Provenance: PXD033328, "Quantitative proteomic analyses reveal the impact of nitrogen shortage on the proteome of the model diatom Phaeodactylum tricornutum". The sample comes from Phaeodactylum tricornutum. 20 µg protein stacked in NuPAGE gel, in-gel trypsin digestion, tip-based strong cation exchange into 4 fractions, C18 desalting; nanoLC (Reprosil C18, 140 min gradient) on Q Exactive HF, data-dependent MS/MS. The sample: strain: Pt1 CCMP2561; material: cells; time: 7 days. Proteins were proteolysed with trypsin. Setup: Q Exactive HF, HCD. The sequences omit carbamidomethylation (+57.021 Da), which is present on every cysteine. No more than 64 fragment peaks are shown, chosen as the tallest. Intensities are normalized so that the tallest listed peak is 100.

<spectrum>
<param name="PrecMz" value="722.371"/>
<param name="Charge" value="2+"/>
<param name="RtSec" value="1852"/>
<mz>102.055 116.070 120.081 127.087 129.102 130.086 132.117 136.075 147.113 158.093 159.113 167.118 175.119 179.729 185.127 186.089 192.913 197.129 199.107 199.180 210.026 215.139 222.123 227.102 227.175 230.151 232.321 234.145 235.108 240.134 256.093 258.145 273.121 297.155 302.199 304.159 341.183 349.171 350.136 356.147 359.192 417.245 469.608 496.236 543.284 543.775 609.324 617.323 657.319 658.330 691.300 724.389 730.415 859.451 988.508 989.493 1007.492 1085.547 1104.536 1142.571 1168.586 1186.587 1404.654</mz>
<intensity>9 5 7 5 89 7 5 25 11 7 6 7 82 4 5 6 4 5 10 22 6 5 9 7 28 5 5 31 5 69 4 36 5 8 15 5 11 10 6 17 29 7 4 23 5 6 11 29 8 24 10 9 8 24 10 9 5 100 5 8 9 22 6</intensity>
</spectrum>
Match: EKTPEEIAEIER - 0.99
Chemical formula: C61H102N16O24
Explained intensity: 52%
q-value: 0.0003
Taxon: Phaeodactylum tricornutum
Measured neutral mass: 1442.727 Da
What each peak is: y1+ +R = 175.12 | y2+ +E = 304.16 | y3+ +I = 417.25 | y5+ +AE = 617.32 | y6+ +I = 730.42 | y7+ +E = 859.45 | y8+ +E = 988.51 | y9+ +P = 1085.55 | y9++ = 543.28 | y10+ +T = 1186.59 | b2+ +EK = 258.15 | b3+ +T = 359.19 | y1-NH3+ = 158.09 | y10-H2O+ = 1168.59 | b2-H2O+ = 240.13 | b3-H2O+ = 341.18 | a1+ = 102.06 | a2+ = 230.15 | internal IA = 185.13 | internal TP = 199.11 | internal PE = 227.10 | internal PEE = 356.15